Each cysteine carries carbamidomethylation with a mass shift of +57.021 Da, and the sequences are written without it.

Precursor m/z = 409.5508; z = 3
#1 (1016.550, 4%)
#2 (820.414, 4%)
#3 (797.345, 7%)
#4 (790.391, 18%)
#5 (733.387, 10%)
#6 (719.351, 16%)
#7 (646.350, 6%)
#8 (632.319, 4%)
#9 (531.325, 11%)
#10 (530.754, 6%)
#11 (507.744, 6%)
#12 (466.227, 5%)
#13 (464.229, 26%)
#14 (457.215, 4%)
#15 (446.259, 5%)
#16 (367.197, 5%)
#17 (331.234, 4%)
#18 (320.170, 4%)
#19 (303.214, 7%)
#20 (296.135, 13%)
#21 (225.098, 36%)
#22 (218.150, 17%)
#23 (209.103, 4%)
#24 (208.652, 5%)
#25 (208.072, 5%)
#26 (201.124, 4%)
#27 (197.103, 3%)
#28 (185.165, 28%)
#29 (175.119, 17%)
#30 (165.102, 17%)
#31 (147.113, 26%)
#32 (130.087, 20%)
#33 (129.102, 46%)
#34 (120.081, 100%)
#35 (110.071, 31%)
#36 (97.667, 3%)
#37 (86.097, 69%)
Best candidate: VISHASADDIAK
P(correct): 99%
Calculated monoisotopic mass: 1225.6303 Da
Error: +0.2 ppm
Matched intensity: 63%
Bonds covered: 9 of 11
Source protein: SCP2 domain-containing protein (dhs-28, Q21481)
Protein positions: 254-265
Protein's organism: Caenorhabditis elegans
Precursor neutral mass: 1225.631 Da
Ions assigned: L/I immonium 86.097; H immonium 110.071; y_1-H2O 129.102; y_1-NH3 130.087; y_1 147.113; a_2 185.165; internal SH-CO 197.103; y_2-NH3 201.124; internal HA 209.103; y_2 218.150; internal SH 225.098; internal SHA 296.135; y_3 331.234; y_4 446.259; y_9++ 464.229; y_10++ 507.744; y_6 632.319; y_7 719.351; y_8 790.391

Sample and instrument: In terms of species, the sample is from Caenorhabditis elegans. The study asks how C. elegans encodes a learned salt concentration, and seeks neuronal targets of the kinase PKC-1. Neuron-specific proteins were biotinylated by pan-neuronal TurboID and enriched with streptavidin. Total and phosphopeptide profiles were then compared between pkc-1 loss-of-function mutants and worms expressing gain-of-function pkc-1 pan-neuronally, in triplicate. Sample conditions: material: whole animals, neuronal proteins labelled by TurboID; genotype: pkc-1(nj3) loss of function; pan-neuronal TurboID; time: young adult; extract: streptavidin-enriched proteins, total peptides. Proteolytic enzyme: trypsin. Acquired on Q Exactive HF with HCD.